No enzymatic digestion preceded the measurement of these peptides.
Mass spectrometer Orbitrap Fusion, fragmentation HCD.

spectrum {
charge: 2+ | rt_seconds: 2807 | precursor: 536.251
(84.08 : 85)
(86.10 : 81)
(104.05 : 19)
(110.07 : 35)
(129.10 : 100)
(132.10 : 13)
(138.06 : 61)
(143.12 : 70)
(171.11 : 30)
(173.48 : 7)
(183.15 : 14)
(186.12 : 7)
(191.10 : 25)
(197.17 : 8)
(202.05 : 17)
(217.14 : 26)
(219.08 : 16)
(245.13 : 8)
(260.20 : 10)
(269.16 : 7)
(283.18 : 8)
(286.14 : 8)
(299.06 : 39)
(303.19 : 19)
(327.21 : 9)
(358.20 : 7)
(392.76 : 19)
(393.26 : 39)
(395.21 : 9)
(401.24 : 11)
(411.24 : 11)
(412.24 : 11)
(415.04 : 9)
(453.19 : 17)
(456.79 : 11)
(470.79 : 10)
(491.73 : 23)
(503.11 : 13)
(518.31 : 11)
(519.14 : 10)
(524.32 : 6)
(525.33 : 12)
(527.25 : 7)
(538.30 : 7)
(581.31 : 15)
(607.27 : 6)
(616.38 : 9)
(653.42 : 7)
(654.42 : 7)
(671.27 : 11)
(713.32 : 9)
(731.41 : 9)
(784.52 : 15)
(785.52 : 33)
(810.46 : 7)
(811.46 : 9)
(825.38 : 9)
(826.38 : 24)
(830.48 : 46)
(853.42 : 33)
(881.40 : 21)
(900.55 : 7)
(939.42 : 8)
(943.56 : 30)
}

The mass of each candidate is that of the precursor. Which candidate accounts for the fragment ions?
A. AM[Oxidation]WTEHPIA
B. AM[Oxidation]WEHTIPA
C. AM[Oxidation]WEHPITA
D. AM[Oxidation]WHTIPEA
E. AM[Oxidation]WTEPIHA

The peptide is AM[Oxidation]WEHPITA (C).

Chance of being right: 99%
Labelled peaks: 191.10 = y2; 401.24 = y4; 538.30 = y5; 853.42 = y7; 219.08 = b2; 671.27 = b5; 881.40 = b7; 491.73 = b8²⁺; 607.27 = b5-CH4SO; 527.25 = parent-H2O²⁺; 453.19 = internal WEH; 86.10 = imm. L/I; 104.05 = imm. M; 110.07 = imm. H